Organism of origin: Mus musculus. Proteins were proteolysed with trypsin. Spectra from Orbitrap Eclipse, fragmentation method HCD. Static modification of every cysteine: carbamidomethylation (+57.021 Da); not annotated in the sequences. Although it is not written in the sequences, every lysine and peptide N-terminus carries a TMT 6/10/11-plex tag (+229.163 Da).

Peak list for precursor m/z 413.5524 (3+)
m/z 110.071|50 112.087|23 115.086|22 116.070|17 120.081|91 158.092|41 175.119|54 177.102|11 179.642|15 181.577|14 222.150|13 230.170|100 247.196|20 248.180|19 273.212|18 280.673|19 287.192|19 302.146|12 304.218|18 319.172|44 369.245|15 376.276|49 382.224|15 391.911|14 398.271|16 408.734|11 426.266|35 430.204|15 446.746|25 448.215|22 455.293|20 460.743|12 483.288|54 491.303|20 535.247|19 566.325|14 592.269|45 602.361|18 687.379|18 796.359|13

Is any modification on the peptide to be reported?
Negative.

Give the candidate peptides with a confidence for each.
GRGFGSEGSR (99%)

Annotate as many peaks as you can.
ion	m/z
intact tag	230.170
imm. F	120.081
y1+	175.119
b3-NH3+	483.288
y6+	592.269
y3+	319.172
y1-NH3+	158.092
b2-NH3+	426.266
imm. R-NH3	112.087
y4+	448.215
b1+	287.192
y5+	535.247
b5-NH3+	687.379
y4-H2O+	430.204
b2++	222.150
y8+	796.359
b7++	460.743
y3-NH3+	302.146

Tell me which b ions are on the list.
b1, b2 and b7.

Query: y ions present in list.
y1, y3, y4, y5, y6 and y8.